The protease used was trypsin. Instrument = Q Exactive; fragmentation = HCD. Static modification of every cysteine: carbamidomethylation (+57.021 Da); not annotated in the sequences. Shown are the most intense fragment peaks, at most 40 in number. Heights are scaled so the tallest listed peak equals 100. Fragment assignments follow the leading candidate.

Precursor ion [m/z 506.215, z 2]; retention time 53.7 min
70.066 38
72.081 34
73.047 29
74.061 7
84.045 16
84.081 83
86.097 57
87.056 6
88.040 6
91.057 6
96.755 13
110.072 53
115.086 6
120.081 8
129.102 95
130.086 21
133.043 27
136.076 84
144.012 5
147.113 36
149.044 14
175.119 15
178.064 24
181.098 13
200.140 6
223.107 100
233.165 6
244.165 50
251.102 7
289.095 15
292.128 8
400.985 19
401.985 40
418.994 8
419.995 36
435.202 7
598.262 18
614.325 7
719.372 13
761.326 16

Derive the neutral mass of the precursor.
That works out to 1010.415 Da: (m/z − 1.00728) × 2.

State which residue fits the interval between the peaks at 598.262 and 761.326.
The difference is 163.064, which corresponds to tyrosine (Y), residue mass 163.063.

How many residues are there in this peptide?
The peptide is 7 residues long.

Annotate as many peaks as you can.
147.113 -> y1 +K | 435.202 -> y3 +CQ | 598.262 -> y4 +Y | 761.326 -> y5 +Y | 251.102 -> b2 +SY | 129.102 -> y1-H2O | 130.086 -> y1-NH3 | 223.107 -> a2 | 84.045 -> immonium Q-NH3 | 84.081 -> immonium K-NH3 | 133.043 -> immonium C(cam) | 136.076 -> immonium Y

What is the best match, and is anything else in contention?
SYYYCQK
Match probability: 98%

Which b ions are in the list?
b2.